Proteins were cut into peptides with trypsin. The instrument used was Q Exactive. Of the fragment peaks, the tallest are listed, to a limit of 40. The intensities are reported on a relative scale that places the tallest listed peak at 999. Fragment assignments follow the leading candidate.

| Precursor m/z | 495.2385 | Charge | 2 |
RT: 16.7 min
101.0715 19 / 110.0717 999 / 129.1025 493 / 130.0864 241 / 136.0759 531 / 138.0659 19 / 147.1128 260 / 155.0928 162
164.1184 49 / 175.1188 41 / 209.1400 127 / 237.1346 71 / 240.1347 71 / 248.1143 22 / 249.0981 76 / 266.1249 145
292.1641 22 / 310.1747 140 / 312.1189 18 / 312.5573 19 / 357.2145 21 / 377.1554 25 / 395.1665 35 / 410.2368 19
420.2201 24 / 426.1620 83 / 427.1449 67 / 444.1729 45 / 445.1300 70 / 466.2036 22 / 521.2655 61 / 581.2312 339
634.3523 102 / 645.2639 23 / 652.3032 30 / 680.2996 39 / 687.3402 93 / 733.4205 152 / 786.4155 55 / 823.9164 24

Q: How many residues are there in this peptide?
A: Number of residues: 8.

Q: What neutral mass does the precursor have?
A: The expression (m/z − 1.00728) × 2 evaluates to 988.462 Da.

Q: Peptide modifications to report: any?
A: No, none.

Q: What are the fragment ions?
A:
y1 +K: 147.1128
y2 +Y: 310.1747
b2 +HQ: 266.1249
b3 +E: 395.1665
b4 +A: 466.2036
b5 +D: 581.2312
b6 +V: 680.2996
y1-18: 129.1025
y1-17: 130.0864
y2-18: 292.1641
b2-18: 248.1143
b2-17: 249.0981
b3-18: 377.1554
a6: 652.3032
int QEAD: 444.1729
immonium Q: 101.0715
immonium H: 110.0717
immonium Y: 136.0759

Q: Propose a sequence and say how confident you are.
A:
1. HQEADVYK | 99%

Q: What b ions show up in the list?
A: b2, b3, b4, b5 and b6.

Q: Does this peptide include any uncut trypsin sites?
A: There are none.